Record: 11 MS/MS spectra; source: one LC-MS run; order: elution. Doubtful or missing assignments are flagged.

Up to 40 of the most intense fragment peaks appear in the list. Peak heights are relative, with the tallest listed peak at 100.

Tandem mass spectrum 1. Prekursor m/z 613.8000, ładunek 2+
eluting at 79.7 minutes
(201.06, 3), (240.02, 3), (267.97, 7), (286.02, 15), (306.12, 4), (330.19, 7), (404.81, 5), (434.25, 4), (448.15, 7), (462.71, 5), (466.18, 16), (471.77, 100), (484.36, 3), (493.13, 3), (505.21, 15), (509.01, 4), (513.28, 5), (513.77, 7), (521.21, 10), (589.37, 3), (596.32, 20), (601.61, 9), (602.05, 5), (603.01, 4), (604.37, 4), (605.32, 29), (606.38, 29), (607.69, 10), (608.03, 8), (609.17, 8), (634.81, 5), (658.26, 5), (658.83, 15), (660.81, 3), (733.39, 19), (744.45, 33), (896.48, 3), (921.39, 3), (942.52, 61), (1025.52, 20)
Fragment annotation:
306.12,y2 +MR
434.25,y3 +Q
505.21,y4 +A
733.39,y6 +ID
896.48,y7 +Y
1025.52,y8 +E
513.28,y8++
201.06,b2 +TV
330.19,b3 +E
493.13,b4 +Y
606.38,b5 +I
604.37,prec-H2O++
Potential peptides: {"TVEYIDAQMR with an M+1 precursor": "confident, 99%"}

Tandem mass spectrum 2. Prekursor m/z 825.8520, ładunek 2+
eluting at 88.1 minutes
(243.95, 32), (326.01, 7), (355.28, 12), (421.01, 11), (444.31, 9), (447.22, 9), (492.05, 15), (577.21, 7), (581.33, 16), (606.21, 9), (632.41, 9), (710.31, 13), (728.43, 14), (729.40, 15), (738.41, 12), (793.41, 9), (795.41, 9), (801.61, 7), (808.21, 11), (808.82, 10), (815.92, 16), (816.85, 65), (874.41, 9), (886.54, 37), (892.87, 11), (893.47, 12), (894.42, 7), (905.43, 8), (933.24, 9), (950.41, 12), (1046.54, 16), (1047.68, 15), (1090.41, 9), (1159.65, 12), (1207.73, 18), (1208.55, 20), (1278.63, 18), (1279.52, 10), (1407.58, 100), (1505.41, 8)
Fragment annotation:
444.31,y4
581.33,y5 +H
728.43,y6 +F
886.54,y8 +SA
1046.54,y9 +C[+57.0215]
1159.65,y10 +I
1278.63,b11
1407.58,b12 +Q[+0.9840]
355.28,y3-H2O
905.43,b8-H2O
577.21,a5
710.31,y12++ or y6-H2O
816.85,prec-H2O++
1279.52,b11 isotope
Potential peptides: {"AC[+57.0215]EMIC[+57.0215]SAFHAQ[+0.9840]PK": "probable, 95%"}

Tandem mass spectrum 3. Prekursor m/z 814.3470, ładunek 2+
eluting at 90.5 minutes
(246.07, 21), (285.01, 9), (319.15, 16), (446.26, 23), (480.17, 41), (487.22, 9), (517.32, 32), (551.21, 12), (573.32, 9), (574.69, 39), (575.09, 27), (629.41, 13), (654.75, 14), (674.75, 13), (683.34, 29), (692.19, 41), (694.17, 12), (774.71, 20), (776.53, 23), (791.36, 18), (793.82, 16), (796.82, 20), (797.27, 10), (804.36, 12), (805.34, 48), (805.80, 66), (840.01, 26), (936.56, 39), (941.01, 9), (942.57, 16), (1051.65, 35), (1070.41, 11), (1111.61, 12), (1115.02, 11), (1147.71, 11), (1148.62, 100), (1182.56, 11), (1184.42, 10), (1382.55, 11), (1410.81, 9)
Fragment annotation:
246.07,y2 +AR
446.26,y4 +SI
517.32,y5 +A
776.53,y7 +C[+57.0215]V
936.56,y8 +C[+57.0215]
1051.65,y9 +N[+0.9840]
1148.62,y10 +P
574.69,y10++
654.75,y11++ +C[+57.0215]
683.34,y12++ +G
480.17,b4
692.19,b6 +PN[+0.9840]
1111.61,b9 +C[+57.0215]C[+57.0215]V
1182.56,b10 +A
1382.55,b12 +SI
805.80,prec-H2O++
Potential peptides: {"FDGC[+57.0215]PN[+0.9840]C[+57.0215]C[+57.0215]VASIAR": "confident, 99%"}

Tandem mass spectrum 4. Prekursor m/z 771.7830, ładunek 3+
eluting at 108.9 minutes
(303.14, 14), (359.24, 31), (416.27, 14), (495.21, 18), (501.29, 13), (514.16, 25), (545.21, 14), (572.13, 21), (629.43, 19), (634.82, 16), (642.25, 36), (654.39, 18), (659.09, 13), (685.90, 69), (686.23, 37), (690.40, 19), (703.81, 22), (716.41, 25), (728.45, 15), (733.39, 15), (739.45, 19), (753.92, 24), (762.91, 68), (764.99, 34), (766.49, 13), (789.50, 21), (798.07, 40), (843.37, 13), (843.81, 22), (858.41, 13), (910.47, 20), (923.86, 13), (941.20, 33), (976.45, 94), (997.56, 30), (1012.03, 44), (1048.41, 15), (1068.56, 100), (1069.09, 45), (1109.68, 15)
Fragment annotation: no assignments
Potential peptides: unassigned

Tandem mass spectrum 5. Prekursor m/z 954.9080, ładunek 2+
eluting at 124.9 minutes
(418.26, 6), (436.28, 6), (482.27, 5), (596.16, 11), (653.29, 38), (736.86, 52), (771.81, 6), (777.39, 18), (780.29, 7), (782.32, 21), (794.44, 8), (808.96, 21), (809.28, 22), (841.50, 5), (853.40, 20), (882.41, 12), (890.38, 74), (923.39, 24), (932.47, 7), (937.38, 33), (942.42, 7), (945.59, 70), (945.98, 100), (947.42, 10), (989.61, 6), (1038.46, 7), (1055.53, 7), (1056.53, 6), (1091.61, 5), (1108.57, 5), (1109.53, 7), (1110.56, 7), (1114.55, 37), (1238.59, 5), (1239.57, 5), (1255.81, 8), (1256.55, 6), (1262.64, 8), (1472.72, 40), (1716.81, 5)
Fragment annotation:
482.27,y3 +C[+57.0215]FR
596.16,y4 +N
653.29,y5 +G
782.32,y6 +E
853.40,y7 +A
1114.55,y9 +FN
1472.72,y12 +PNF
736.86,y12++
780.29,y13++ +S
809.28,y14++ +G
890.38,y15++ +Y
436.28,b5
794.44,b8 +PNF
1055.53,b10 +FN
418.26,b5-H2O
777.39,b8-NH3
923.39,b9-H2O
1038.46,b10-NH3
1108.57,b11-H2O
1109.53,b11-NH3
1238.59,b12-NH3
1716.81,b16-NH3
945.59,prec-H2O++
1056.53,b10 isotope
Potential peptides: {"GAYGSPNFFNAEGNC[+57.0215]FR with an M+1 precursor": "confident, 99%"}

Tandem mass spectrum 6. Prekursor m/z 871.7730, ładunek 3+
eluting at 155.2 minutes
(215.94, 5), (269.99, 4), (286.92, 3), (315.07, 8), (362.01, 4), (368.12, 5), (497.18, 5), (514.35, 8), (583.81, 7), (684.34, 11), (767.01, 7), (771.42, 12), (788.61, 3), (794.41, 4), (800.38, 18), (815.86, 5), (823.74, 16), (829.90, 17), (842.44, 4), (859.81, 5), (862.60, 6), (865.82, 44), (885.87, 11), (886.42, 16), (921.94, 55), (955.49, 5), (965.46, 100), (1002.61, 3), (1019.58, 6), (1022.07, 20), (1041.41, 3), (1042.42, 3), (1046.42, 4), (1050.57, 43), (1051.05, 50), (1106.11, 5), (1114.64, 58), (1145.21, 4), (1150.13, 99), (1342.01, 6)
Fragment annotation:
583.81,y10++
829.90,y14++
886.42,y15++ +I
921.94,y16++ +A
965.46,y17++ +S
1022.07,y18++ +L
1050.57,y19++ +G
1114.64,y20++ +Q
1150.13,y21++ +A
800.38,y22+++ +V
823.74,y23+++ +A
215.94,b3 +SGA
315.07,b4 +V
514.35,b6 +AQ
684.34,b8 +GL
771.42,b9 +S
842.44,b10 +A
955.49,b11 +I
1041.41,y19-H2O++
368.12,b5-H2O
497.18,b6-NH3
865.82,prec-H2O+++
Potential peptides: {"SGAVAQGLSAIN[+0.9840]TYIGDNAKEDYVR": "possible, 60%", "SGAVAQGLSAINTYIGDN[+0.9840]AKEDYVR": "unlikely, 20%", "anything else": "unlikely, 20%"}
The fragments leave the site open.

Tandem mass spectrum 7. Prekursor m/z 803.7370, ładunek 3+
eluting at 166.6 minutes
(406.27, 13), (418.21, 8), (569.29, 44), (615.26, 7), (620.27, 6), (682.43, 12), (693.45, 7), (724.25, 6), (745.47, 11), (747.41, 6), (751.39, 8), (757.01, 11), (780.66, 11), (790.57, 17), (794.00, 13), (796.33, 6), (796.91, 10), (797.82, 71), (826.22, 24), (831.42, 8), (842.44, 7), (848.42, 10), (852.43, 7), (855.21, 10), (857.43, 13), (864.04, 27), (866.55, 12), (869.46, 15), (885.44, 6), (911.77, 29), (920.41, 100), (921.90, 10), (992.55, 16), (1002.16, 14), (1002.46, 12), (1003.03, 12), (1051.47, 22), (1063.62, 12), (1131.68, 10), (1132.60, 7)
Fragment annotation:
406.27,y3 +VC[+57.0215]K
569.29,y4 +Y
682.43,y5 +I
857.43,b8
693.45,b13++
864.04,b16++ +DLL
920.41,b17++ +I
1002.16,b18++ +Y
1051.47,b19++ +V
1131.68,b20++ +C[+57.0215]
620.27,b12-H2O++
855.21,b16-H2O++
911.77,b17-H2O++
797.82,prec-H2O+++
Potential peptides: {"GVC[+57.0215]GKPEETADLQDLLIYVC[+57.0215]K with an M+1 precursor": "probable, 90%"}

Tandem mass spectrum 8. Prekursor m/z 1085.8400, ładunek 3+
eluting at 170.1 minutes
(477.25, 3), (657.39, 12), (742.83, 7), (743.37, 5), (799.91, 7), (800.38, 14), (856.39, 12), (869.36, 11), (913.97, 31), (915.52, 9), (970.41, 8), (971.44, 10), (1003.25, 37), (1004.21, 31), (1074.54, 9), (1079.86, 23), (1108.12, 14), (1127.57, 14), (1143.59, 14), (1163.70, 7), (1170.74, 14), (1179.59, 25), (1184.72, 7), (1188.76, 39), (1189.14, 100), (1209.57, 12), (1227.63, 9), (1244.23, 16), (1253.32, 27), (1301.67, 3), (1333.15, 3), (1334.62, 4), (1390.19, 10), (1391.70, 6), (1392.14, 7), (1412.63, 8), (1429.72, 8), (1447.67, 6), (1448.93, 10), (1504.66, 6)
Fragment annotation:
657.39,y5
869.36,y7 +PN[+0.9840]
742.83,y12++
799.91,y13++ +N
856.39,y14++ +I
913.97,y15++ +D
970.41,y16++ +I
1188.76,y20++
1253.32,y21++ +E
1333.15,y22++ +C[+57.0215]
1390.19,y23++ +N
1447.67,y24++ +D
1504.66,y25++ +L
1003.25,y25+++
477.25,b4
1429.72,b12
1179.59,y20-H2O++
1244.23,y21-H2O++
1127.57,b9-NH3
1227.63,b10-H2O
1412.63,b12-NH3
1079.86,prec-H2O+++
Potential peptides: {"TFLDNC[+57.0215]EYTTAIDINPNYIKPN[+0.9840]GMMYR": "probable, 90%"}

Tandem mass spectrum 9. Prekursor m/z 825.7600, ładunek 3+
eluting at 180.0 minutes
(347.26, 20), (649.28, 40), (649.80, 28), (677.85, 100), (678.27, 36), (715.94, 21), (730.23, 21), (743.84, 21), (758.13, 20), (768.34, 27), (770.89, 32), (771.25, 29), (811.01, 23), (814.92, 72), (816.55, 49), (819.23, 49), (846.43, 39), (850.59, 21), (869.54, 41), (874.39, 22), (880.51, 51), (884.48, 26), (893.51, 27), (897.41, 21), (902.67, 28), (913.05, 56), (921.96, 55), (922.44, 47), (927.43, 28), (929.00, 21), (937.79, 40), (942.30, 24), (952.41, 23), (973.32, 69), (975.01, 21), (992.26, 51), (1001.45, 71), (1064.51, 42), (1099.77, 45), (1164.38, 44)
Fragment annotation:
347.26,y3 +AEK
846.43,y8
880.51,b7
730.23,b12++
814.92,b14++ +GI
921.96,b16++ +DV
1064.51,b19++ +GDI
1164.38,b21++ +AE
Potential peptides: {"DRVPIIWFQDTSGIDVGDIAEK with an M+1 precursor": "possible, 45%", "DRIPIVWFQDTSGIDVGDIAEK with an M+1 precursor": "possible, 45%"}
The fragments do not clearly separate these candidates.

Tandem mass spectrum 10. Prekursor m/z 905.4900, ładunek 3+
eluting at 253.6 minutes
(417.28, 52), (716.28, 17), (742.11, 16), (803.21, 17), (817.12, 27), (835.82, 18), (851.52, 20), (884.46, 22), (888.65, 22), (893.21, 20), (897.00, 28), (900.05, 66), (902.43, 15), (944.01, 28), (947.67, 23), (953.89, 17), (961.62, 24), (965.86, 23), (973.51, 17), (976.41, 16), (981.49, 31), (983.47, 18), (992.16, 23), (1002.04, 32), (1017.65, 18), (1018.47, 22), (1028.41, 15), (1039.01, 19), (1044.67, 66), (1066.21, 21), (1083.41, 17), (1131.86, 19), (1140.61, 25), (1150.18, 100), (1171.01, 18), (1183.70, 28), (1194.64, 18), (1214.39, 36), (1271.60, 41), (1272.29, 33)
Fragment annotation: no assignments
Potential peptides: unassigned

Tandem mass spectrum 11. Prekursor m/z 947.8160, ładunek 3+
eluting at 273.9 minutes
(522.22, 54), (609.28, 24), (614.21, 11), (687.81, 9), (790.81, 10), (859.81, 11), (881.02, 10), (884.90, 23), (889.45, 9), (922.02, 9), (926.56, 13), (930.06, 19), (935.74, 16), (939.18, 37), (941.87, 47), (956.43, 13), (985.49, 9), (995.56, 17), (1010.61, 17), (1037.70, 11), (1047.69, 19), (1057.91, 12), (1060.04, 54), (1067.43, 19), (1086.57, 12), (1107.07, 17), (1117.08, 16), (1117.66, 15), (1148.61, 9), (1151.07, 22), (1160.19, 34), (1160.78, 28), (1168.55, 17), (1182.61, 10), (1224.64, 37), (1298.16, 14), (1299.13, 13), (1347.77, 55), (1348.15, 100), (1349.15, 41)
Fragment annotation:
522.22,y4
609.28,y5 +S
790.81,y14++
985.49,b9
687.81,b12++ +EFI
889.45,b16++
939.18,b17++ +V
995.56,b18++ +L
1060.04,b19++ +E
1160.19,b21++ +LS
1224.64,b22++ +E
1298.16,b23++ +M[+15.9949]
1348.15,b24++ +V
930.06,b17-H2O++
1151.07,b21-H2O++
1086.57,a10
941.87,prec-H2O+++
Potential peptides: {"ADITKEDVIEFIANMSVLELSEM[+15.9949]VK with an M+1 precursor": "possible, 55%", "anything else": "possible, 45%"}

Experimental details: Sampled organism(s): Desulfosarcina variabilis str. Montpellier. The sample: strain: 3be13; material: cell pellet. Enzyme: trypsin. Mass spectrometer used: Bruker Daltonics amaZon series. Fragment m/z values are accurate only to about 0.5.